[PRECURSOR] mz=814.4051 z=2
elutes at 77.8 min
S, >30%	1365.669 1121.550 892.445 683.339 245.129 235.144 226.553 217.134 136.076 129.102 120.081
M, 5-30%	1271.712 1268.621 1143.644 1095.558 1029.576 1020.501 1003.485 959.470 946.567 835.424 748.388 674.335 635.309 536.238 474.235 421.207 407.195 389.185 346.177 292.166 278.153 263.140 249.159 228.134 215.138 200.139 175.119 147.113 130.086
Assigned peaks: 120.081 (immonium F); 129.102 (y1-H2O); 130.086 (y1-NH3); 136.076 (immonium Y); 147.113 (y1); 235.144 (a2); 245.129 (b2-H2O); 263.140 (b2); 278.153 (y2); 346.177 (int. PFT); 389.185 (y3-H2O); 407.195 (y3); 474.235 (int. PFTQ); 536.238 (y4); 635.309 (y5); 674.335 (y12-H2O++); 683.339 (y12++); 748.388 (y6); 835.424 (y7); 892.445 (y8); 1003.485 (y9-NH3); 1020.501 (y9); 1121.550 (y10); 1268.621 (y11); 1365.669 (y12)
Top candidate: VYPFTQGSLVEEMK (99%)
Modifications: none; Molecular formula: C74H114N16O23S; Calculated mass: 1626.7963 Da; Mass error: -0.4 ppm; Cleavages seen: 12 of 13; From protein: Reverse gyrase (rgy, H9UDK4); Location: 1044-1057

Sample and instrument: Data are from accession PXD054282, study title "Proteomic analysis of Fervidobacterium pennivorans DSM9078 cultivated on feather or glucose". The sample was prepared from Fervidobacterium pennivorans DSM 9078. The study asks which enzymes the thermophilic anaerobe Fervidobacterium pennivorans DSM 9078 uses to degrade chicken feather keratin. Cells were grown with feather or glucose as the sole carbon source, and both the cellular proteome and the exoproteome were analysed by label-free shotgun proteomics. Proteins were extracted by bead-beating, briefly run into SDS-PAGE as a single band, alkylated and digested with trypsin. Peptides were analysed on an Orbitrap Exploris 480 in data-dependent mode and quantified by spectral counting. Conditions of this sample: strain: DSM 9078; genome: CP003260. Digestion protease: trypsin. What were the spectra measured on? Orbitrap Exploris 480.